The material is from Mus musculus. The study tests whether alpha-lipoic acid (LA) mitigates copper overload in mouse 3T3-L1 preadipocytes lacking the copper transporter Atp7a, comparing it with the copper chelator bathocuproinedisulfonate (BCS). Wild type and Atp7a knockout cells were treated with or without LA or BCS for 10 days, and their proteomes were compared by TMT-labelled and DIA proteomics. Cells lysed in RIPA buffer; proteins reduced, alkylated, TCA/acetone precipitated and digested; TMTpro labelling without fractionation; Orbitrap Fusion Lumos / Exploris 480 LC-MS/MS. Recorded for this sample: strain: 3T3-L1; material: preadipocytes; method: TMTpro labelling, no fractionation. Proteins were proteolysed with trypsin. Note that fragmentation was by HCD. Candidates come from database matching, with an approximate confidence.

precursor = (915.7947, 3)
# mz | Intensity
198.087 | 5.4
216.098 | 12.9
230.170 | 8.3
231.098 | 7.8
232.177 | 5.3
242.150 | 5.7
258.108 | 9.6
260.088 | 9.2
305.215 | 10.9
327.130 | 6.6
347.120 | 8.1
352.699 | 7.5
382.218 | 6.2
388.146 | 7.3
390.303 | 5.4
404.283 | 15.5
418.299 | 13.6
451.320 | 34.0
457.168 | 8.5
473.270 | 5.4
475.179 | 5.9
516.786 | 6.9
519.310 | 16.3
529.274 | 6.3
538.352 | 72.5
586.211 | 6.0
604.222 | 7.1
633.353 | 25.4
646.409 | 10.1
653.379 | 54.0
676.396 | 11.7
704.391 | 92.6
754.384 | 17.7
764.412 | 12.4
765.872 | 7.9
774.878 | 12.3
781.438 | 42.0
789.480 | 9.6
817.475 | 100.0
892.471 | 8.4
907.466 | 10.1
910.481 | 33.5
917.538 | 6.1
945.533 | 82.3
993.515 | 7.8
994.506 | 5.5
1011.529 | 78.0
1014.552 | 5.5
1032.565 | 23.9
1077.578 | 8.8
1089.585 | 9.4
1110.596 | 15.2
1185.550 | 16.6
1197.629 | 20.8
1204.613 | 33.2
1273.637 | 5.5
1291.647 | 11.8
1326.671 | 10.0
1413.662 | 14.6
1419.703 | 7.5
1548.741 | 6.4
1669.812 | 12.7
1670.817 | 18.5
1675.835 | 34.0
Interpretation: [TMTpro]-VDNALQSGN[Deamidated]SQESVTEQDSK[TMTpro], 99%
Mods: a TMTpro tag on the N-terminus, deamidation on N9 and a TMTpro tag on K20
Elemental formula: C100[13C]14H187N27[15N]4O46
Monoisotopic mass: 2744.3598 Da
Matched intensity: 79%
Order taken from the database: none
Fragment matches:
y1 451.320
y2 538.352
y3 653.379
y4 781.438
y5 910.481
y6 1011.529
y7 1110.596
y8 1197.629
y9 1326.671
b1 404.283
b2 519.310
b3 633.353
b4 704.391
b5 817.475
b6 945.533
b7 1032.565
b8 1089.585
b9 1204.613
b10 1291.647
b11 1419.703
b12 1548.741
y4-NH3 764.412
y4-H2O^2+ 382.218
y5-H2O 892.471
y6-H2O 993.515
y6-NH3 994.506
b7-H2O 1014.552
b10-H2O 1273.637
a4 676.396
a5 789.480
a6 917.538
int(QS-H2O) 198.087
int(QS) 216.098
int(TE) 231.098
int(LQ) 242.150
int(QE) 258.108
int(SGN[Deamidated]) 260.088
int(SGN[Deamidated]S) 347.120
int(QSGN[Deamidated]) 388.146
whole tag 305.215